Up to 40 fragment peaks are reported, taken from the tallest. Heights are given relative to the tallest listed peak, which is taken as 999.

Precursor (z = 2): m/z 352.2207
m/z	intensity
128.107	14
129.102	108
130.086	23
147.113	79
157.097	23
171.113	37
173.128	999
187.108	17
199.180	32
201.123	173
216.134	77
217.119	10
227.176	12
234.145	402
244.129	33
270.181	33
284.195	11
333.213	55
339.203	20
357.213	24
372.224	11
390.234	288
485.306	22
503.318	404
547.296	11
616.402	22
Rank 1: SLLGVSK
Assignment confidence: high
Modifications: none; Molecular formula: C31H58N8O10; Theoretical neutral mass: 702.4276 Da; Explained intensity: 98%; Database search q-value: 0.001; Protein match: DnaJ homolog subfamily C member 10 (DNAJC10, Q8IXB1); Location: 38-44; Organism: Homo sapiens; Observed mass: 702.427 Da; Stretches of unproven order: none
What each peak is: a2 at 173.128, y5 at 503.318, y2 at 234.145, y4 at 390.234, b2 at 201.123, y1-H2O at 129.102, y1 at 147.113, y2-H2O at 216.134, y3 at 333.213, int(LG) at 171.113, int(GVS) at 244.129, int(LGV) at 270.181, int(LL-CO) at 199.180, int(LGVS) at 357.213, int(GV) at 157.097, y1-NH3 at 130.086, y6 at 616.402, y5-H2O at 485.306, y4-NH3^2 at 187.108, int(LL) at 227.176, y4-H2O at 372.224, int(LLG) at 284.195, y2-NH3 at 217.119

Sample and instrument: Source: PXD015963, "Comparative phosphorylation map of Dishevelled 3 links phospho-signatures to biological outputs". Origin (species): Homo sapiens. Digestion was done with trypsin. MS2 spectra: HCD, acquired on LTQ Orbitrap Elite.